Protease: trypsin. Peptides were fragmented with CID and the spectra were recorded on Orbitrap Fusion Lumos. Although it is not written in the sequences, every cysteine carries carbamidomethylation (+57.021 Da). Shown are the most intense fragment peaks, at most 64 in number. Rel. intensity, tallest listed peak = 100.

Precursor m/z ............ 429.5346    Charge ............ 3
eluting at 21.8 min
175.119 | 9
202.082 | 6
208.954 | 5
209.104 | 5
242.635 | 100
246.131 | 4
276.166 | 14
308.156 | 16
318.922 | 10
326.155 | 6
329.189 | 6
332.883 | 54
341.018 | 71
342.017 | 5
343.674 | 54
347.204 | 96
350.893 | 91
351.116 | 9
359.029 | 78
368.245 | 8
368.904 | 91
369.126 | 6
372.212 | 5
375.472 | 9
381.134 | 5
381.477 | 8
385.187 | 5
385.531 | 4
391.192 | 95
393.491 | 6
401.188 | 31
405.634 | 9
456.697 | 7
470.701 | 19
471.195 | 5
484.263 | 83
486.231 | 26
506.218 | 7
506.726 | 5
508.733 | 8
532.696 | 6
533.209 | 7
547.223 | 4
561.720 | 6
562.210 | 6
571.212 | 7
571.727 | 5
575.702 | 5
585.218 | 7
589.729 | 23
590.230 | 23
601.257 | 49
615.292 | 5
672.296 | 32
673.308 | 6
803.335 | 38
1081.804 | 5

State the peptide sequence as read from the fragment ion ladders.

The precursor sits at m/z 429.5346 with charge 3+, so the neutral mass is 1285.582 Da.

y fragments, read from the C-terminus, starting with one water and one proton (19.018):
y1 175.119: +156.101 = R
y2 276.166: +101.047 = T
y3 347.204: +71.038 = A
y4 484.263: +137.059 = H
Delta (MH+ - last y): 802.33 = a stretch that the mass alone does not identify

b-ion ladder, read starting at the N-terminus, from a single proton (1.007):
b(n) 486.231: +485.224 = a stretch that the mass alone does not identify
b(n) 601.257: +115.026 = D
b(n) 672.296: +71.039 = A
b(n) 803.335: +131.039 = M

Sequence with mass gaps: [485.224 Da]DAMHATR.

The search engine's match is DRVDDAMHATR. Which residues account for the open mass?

The gap of 485.224 is DRVD, calculated 485.223.
Peptide mass: 1285.583 Da (calculated).

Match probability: 99%
Marked peaks: 175.119 = y1 | 209.104 = int(HA) | 242.635 = y4²⁺ | 276.166 = y2 | 308.156 = y5²⁺ | 343.674 = y6²⁺ | 347.204 = y3 | 391.192 = y10³⁺ | 401.188 = y7²⁺ | 470.701 = b8²⁺ | 484.263 = y4 | 486.231 = b4 | 506.218 = b9²⁺ | 601.257 = b5 | 672.296 = b6 | 803.335 = b7